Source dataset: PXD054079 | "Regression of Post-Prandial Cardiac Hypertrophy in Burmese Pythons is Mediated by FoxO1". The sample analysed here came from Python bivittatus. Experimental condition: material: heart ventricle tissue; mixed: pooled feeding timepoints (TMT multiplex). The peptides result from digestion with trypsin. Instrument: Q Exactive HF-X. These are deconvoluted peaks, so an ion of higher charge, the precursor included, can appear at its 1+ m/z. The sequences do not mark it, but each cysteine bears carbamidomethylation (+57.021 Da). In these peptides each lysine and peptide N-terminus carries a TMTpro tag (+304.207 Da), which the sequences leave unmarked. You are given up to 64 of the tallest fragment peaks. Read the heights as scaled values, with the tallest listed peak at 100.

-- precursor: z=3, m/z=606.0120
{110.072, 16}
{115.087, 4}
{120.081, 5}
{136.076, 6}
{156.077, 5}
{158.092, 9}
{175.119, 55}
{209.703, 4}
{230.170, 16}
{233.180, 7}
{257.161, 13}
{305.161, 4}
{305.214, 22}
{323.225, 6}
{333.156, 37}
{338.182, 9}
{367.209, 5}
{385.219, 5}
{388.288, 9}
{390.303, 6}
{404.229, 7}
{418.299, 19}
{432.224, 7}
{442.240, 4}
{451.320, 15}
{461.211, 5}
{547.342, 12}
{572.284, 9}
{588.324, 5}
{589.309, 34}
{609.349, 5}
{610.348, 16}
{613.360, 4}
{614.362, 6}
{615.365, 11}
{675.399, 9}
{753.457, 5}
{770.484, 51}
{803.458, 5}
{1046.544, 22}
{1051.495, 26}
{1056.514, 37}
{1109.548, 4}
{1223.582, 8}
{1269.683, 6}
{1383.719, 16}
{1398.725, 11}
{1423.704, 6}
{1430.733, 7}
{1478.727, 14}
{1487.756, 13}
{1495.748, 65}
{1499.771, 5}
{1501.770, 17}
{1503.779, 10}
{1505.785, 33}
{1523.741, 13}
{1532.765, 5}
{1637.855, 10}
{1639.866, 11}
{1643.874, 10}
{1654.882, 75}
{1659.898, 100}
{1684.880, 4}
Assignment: IEQQQDYRK [high]
Elemental formula: C67[13C]14H132N18[15N]4O24
Precursor error: +0.3 ppm
Explained intensity: 19%
Protein: Afadin (AFDN, A0A9F3QVP2)
Organism: Python bivittatus
Measured neutral mass: 1815.014 Da
Residues whose order the peaks leave open: Q5-D6, Y7-R8
Fragment matches:
136.076,Y immonium
305.214,whole tag
390.303,a1
418.299,b1
451.320,y1
547.342,b2
675.399,b3
753.457,y3-17
770.484,y3
803.458,b4
1046.544,b6
1269.683,y7
1398.725,y8